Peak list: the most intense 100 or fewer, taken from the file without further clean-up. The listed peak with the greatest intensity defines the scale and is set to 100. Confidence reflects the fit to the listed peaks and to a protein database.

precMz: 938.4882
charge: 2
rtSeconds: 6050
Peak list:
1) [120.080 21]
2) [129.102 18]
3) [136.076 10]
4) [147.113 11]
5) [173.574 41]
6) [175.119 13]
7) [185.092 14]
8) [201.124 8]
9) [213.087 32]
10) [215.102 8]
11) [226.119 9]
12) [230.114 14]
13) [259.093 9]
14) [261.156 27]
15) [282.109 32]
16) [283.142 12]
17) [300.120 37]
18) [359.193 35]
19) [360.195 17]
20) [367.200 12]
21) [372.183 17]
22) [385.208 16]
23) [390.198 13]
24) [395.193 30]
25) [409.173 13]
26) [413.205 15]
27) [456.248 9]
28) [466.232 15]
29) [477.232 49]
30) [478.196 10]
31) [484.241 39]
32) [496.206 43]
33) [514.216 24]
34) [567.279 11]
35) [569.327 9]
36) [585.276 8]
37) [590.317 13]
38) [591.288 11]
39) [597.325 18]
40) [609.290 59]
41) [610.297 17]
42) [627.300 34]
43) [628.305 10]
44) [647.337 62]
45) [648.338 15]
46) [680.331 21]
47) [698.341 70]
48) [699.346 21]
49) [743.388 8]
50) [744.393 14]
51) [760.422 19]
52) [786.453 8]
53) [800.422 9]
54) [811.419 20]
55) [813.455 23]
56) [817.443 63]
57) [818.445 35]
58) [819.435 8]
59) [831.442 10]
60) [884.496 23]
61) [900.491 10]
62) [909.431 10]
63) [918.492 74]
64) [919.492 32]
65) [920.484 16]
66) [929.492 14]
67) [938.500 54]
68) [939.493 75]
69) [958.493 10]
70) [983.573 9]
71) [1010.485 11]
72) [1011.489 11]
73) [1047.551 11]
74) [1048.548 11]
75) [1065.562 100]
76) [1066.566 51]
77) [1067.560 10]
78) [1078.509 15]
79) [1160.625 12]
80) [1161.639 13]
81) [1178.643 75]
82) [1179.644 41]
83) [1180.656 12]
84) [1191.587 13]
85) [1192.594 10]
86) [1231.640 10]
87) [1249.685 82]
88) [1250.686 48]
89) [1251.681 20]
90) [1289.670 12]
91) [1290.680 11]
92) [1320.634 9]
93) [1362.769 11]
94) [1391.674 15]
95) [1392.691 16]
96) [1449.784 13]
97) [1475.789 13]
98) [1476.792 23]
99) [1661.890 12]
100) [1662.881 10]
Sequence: [Acetyl]-ATPDSLALFTGLGLSENK, 99%
PTMs: acetylation on the N-terminus
Theoretical neutral mass: 1874.9626 Da
Bond coverage: 15 of 17
Observed mass: 1874.962 Da
Residues the ladder does not order: A1-T2, P3-D4
Assignments:
m/z 147.113: y1
m/z 261.156: y2
m/z 390.198: y3
m/z 477.232: y4
m/z 590.317: y5
m/z 647.337: y6
m/z 760.422: y7
m/z 817.443: y8
m/z 918.492: y9
m/z 1065.562: y10
m/z 1178.643: y11
m/z 1249.685: y12
m/z 1362.769: y13
m/z 1449.784: y14
m/z 1661.890: y16
m/z 831.442: y16^2+
m/z 215.102: b2
m/z 514.216: b5
m/z 627.300: b6
m/z 698.341: b7
m/z 811.419: b8
m/z 958.493: b9
m/z 129.102: y1-18
m/z 743.388: y7-17
m/z 800.422: y8-17
m/z 1047.551: y10-18
m/z 1160.625: y11-18
m/z 409.173: b4-18
m/z 496.206: b5-18
m/z 609.290: b6-18
m/z 680.331: b7-18
m/z 929.492: prec-18^2+
m/z 185.092: internal PD-28
m/z 201.124: internal SL
m/z 213.087: internal PD
m/z 282.109: internal PDS-18
m/z 300.120: internal PDS
m/z 413.205: internal PDSL
m/z 484.241: internal PDSLA
m/z 597.325: internal PDSLAL
m/z 120.080: F immonium
m/z 610.297: b6-18 isotope
m/z 628.305: b6 isotope
m/z 648.338: y6 isotope
m/z 699.346: b7 isotope
m/z 818.445: y8 isotope
m/z 919.492: y9 isotope
m/z 1048.548: y10-18 isotope
m/z 1066.566: y10 isotope
m/z 1067.560: y10 2nd isotope
m/z 1179.644: y11 isotope
m/z 1180.656: y11 2nd isotope
m/z 1250.686: y12 isotope
m/z 1251.681: y12 2nd isotope
m/z 1662.881: y16 isotope

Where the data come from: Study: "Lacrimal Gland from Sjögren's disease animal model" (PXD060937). The sample comes from Mus musculus. The sample: material: lacrimal gland; strain: BALB/c; health: healthy control; time: 38 weeks of age; extract: urea lysate, S-Trap tryptic digest. enzyme=trypsin. Precursors were fragmented using HCD; instrument: Orbitrap Fusion ETD.